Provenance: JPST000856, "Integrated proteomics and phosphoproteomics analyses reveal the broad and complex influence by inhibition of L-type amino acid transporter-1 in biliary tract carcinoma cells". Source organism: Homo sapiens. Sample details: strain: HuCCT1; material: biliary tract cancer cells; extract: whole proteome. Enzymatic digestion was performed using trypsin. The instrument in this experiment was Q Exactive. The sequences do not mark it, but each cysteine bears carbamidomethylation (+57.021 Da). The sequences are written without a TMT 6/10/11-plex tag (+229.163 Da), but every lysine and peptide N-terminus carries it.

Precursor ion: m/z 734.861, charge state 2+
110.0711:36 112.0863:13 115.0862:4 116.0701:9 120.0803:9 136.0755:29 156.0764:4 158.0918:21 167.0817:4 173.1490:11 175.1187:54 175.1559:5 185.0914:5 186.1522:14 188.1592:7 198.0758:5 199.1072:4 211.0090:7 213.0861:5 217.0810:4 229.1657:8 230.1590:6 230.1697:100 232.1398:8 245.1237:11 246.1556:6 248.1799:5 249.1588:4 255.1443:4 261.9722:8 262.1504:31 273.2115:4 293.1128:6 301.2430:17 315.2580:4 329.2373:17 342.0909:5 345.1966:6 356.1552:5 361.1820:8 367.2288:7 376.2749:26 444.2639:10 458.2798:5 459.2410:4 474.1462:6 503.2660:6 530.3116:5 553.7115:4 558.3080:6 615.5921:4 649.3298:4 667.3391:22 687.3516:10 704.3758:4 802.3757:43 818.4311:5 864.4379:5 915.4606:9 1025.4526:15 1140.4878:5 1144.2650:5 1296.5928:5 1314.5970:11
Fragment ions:
- Imm-R-NH3, 112.0863
- Imm-Y, 136.0755
- y1-NH3, 158.0918
- y1, 175.1187
- int. ES, 217.0810
- intact tag, 230.1697
- y2-NH3, 245.1237
- y2, 262.1504
- int. YE, 293.1128
- a1, 301.2430
- b1, 329.2373
- b2, 444.2639
- int. DNED, 474.1462
- a3, 530.3116
- b3, 558.3080
- y5-H2O, 649.3298
- y5, 667.3391
- b4, 687.3516
- b5, 802.3757
- b6, 915.4606
- y8, 1025.4526
- y9, 1140.4878
Top hit: VDNEDIYESR
Match confidence: 0.99
Elemental formula: C59[13C]4H98N15[15N]O24; Monoisotopic mass: 1467.7044 Da; Cleavages seen: 8 of 9; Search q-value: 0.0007; Protein's organism: Homo sapiens; Measured neutral mass: 1467.707 Da